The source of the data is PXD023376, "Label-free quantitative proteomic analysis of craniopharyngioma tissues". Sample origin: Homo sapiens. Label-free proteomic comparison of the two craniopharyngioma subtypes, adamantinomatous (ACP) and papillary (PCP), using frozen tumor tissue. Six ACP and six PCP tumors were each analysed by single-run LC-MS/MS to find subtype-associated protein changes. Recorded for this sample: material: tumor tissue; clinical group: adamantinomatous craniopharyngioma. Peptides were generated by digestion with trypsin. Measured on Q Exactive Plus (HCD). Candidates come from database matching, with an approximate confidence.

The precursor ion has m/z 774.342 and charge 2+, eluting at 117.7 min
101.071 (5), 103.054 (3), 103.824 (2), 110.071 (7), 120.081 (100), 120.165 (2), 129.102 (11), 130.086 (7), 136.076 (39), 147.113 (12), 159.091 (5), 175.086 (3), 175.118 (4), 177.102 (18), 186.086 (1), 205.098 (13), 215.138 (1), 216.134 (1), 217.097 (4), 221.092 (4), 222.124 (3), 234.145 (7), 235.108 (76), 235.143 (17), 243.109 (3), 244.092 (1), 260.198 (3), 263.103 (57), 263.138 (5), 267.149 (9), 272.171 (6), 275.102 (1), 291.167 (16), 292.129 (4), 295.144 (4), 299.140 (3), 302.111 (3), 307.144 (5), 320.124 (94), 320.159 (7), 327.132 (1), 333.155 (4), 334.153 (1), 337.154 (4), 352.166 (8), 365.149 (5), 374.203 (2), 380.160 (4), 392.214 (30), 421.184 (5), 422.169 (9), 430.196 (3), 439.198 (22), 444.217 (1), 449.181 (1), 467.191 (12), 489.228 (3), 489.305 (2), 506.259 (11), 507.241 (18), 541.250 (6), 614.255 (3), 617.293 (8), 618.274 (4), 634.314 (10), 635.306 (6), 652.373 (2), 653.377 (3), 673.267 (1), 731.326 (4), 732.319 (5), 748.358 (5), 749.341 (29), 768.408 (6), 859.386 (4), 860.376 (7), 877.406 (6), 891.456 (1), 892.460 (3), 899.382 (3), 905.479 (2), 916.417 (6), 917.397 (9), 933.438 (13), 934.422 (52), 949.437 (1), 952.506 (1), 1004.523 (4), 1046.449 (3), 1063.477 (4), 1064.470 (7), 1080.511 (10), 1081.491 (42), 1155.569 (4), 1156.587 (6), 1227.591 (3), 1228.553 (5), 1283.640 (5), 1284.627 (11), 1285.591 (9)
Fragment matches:
147.113,y1 +K
234.145,y2 +S
291.167,y3 +G
392.214,y4 +T
507.241,y5 +N(+0.98)
635.306,y6 +Q
749.341,y7 +N
877.406,y8 +Q
934.422,y9 +G
1081.491,y10 +F
541.250,y10++
1228.553,y11 +F
1285.591,y12 +G
263.103,b2 +DF
320.124,b3 +G
467.191,b4 +F
614.255,b5 +F
129.102,y1-H2O
130.086,y1-NH3
216.134,y2-H2O
374.203,y4-H2O
489.228,y5-H2O
617.293,y6-H2O
618.274,y6-NH3
731.326,y7-H2O
732.319,y7-NH3
859.386,y8-H2O
860.376,y8-NH3
430.196,y8-H2O++
916.417,y9-H2O
917.397,y9-NH3
1063.477,y10-H2O
1064.470,y10-NH3
302.111,b3-H2O
449.181,b4-H2O
235.108,a2
292.129,a3
439.198,a4
177.102,FG-CO internal
186.086,GQ internal
205.098,FG internal
243.109,QN internal
244.092,QN(+0.98) internal
267.149,FF-CO internal
295.144,FF internal
333.155,FGQ internal
352.166,FGF internal
101.071,immonium Q
120.081,immonium F
Proposed sequence: DFGFFGQNQN(+0.98)TGSK, 90%; alternatively DFGFFGQN(+0.98)QNTGSK, 5%
These differ only in where the modification sits.
Molecular formula: C68H94N18O24
Calculated mass: 1546.6688 Da
Intensity explained: 74%
Backbone bonds with an ion: 12 of 13
Protein match: DnaJ homolog subfamily B member 9 (DNAJB9, Q9UBS3)
Protein positions: 121-134
Species: Homo sapiens
Measured neutral mass: 1546.669 Da
Residues whose order the peaks leave open: D1-F2